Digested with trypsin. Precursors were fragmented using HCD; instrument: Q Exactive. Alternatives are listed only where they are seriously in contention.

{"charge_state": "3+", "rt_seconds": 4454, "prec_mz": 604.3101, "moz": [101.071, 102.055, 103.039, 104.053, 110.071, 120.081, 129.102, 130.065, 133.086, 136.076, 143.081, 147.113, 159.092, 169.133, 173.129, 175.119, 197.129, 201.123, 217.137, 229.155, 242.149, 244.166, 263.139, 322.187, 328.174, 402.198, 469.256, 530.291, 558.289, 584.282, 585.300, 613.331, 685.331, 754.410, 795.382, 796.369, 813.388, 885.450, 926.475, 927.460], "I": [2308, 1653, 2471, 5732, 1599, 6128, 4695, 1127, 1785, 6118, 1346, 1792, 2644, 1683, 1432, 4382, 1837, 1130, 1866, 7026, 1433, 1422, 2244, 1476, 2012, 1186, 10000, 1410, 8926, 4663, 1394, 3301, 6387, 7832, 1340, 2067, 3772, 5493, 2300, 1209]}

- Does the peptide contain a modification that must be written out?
  Yes, the peptide bears deamidation on N13.

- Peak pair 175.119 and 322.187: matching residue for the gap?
  A difference of 147.068 is observed; it matches phenylalanine (F), residue mass 147.068.

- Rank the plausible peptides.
  KGTDGVPVMLQTN[Deamidated]FFR
Conf.: 0.99

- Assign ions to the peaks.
  101.071 -> imm(Q), 104.053 -> imm(M), 120.081 -> imm(F), 169.133 -> int(VP-CO), 175.119 -> y1, 197.129 -> int(VP), 242.149 -> int(LQ), 322.187 -> y2, 328.174 -> b7 2+, 402.198 -> b4, 469.256 -> y3, 530.291 -> a6, 558.289 -> b6, 584.282 -> y4, 685.331 -> y5, 754.410 -> b8, 795.382 -> y6-H2O, 796.369 -> y6-NH3, 813.388 -> y6, 885.450 -> b9, 926.475 -> y7

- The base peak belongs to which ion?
  Peak m/z 469.256 -> y3: the last 3 residues (FFR), charge 1+.